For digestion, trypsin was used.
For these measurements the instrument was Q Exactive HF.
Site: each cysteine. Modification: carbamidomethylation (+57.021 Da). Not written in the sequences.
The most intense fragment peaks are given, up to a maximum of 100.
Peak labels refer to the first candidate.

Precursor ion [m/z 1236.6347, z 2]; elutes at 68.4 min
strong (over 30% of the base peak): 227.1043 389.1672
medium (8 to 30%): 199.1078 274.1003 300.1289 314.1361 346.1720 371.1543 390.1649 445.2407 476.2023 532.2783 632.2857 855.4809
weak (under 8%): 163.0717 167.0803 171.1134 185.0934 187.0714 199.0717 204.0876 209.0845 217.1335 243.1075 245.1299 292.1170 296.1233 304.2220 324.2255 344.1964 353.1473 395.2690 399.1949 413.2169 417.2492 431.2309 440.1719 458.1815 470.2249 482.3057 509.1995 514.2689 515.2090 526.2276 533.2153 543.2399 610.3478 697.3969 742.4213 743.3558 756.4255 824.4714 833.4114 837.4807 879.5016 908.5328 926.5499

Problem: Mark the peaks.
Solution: 163.0717 [y2 +SG] | 292.1170 [y3 +E] | 389.1672 [y4 +P] | 476.2023 [y5 +S] | 533.2153 [y6 +G] | 632.2857 [y7 +V] | 199.1078 [b2 +TP] | 346.1720 [b3 +F] | 445.2407 [b4 +V] | 532.2783 [b5 +S] | 742.4213 [b7 +PL] | 855.4809 [b8 +L] | 926.5499 [b9 +A] | 274.1003 [y3-H2O] | 371.1543 [y4-H2O] | 458.1815 [y5-H2O] | 515.2090 [y6-H2O] | 514.2689 [b5-H2O] | 837.4807 [b8-H2O] | 908.5328 [b9-H2O] | 171.1134 [a2] | 417.2492 [a4] | 167.0803 [internal SP-H2O] | 185.0934 [internal SP] | 217.1335 [internal PF-CO] | 227.1043 [internal PE] | 243.1075 [internal NQ] | 245.1299 [internal PF] | 296.1233 [internal SPE-H2O] | 300.1289 [internal GNQ] | 314.1361 [internal SPE] | 344.1964 [internal PFV] | 395.2690 [internal PLLA] | 413.2169 [internal IGNQ] | 431.2309 [internal PFVS]

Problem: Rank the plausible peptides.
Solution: TPFVSPLLASQSLSIGNQVGSPESG (prob. 99%)

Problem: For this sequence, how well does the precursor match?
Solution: The expected m/z is 1236.6345, making the error +0.2 ppm.